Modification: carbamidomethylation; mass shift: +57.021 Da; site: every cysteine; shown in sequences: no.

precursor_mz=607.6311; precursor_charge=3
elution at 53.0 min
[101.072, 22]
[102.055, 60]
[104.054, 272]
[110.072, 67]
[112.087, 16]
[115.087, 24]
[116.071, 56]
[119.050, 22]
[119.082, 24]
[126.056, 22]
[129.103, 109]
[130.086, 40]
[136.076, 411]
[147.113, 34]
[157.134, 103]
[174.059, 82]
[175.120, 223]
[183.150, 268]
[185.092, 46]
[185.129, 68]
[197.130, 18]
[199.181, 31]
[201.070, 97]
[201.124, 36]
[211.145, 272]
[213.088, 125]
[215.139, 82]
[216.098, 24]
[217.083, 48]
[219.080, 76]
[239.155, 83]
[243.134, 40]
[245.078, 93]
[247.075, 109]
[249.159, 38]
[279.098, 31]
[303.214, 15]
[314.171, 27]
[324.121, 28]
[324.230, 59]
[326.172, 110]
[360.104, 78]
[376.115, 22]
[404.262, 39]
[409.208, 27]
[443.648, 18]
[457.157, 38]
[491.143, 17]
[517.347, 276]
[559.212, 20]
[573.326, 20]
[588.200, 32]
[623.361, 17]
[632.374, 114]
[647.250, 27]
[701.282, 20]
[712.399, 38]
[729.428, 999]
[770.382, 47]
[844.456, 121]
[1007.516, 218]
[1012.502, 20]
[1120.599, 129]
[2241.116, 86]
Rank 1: MDEDPLLYDPDLTKR
P(correct): 99%
Other possibilities: none found
Modified residues: none
Mass error: +2.9 ppm
Explained intensity: 77%
Backbone bonds with an ion: 13 of 14
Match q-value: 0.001
Measured neutral mass: 1819.871 Da
Ion assignments:
[101.072, 22] = none
[102.055, 60] = immonium E
[104.054, 272] = immonium M
[110.072, 67] = none
[112.087, 16] = immonium R-NH3
[115.087, 24] = none
[116.071, 56] = none
[119.050, 22] = none
[119.082, 24] = none
[126.056, 22] = none
[129.103, 109] = none
[130.086, 40] = none
[136.076, 411] = immonium Y
[147.113, 34] = none
[157.134, 103] = none
[174.059, 82] = none
[175.120, 223] = y1
[183.150, 268] = int(PL-CO)
[185.092, 46] = int(DP-CO)
[185.129, 68] = none
[197.130, 18] = int(LT-H2O)
[199.181, 31] = none
[201.070, 97] = none
[201.124, 36] = none
[211.145, 272] = int(PL)
[213.088, 125] = int(DP)
[215.139, 82] = int(LT)
[216.098, 24] = none
[217.083, 48] = int(DE-CO)
[219.080, 76] = a2
[239.155, 83] = none
[243.134, 40] = none
[245.078, 93] = int(DE)
[247.075, 109] = b2
[249.159, 38] = none
[279.098, 31] = int(YD)
[303.214, 15] = y2
[314.171, 27] = none
[324.121, 28] = none
[324.230, 59] = int(PLL)
[326.172, 110] = int(DPL)
[360.104, 78] = int(DED)
[376.115, 22] = b3
[404.262, 39] = y3
[409.208, 27] = none
[443.648, 18] = none
[457.157, 38] = int(DEDP)
[491.143, 17] = b4
[517.347, 276] = y4
[559.212, 20] = none
[573.326, 20] = none
[588.200, 32] = b5
[623.361, 17] = none
[632.374, 114] = y5
[647.250, 27] = none
[701.282, 20] = b6
[712.399, 38] = y6-NH3
[729.428, 999] = y6
[770.382, 47] = none
[844.456, 121] = y7
[1007.516, 218] = y8
[1012.502, 20] = none
[1120.599, 129] = y9
[2241.116, 86] = none

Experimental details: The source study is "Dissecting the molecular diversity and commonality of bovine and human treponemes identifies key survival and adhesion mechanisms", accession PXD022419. Recorded for this sample: material: cell pellet. The protease used was trypsin. Instrument for these spectra: Q Exactive.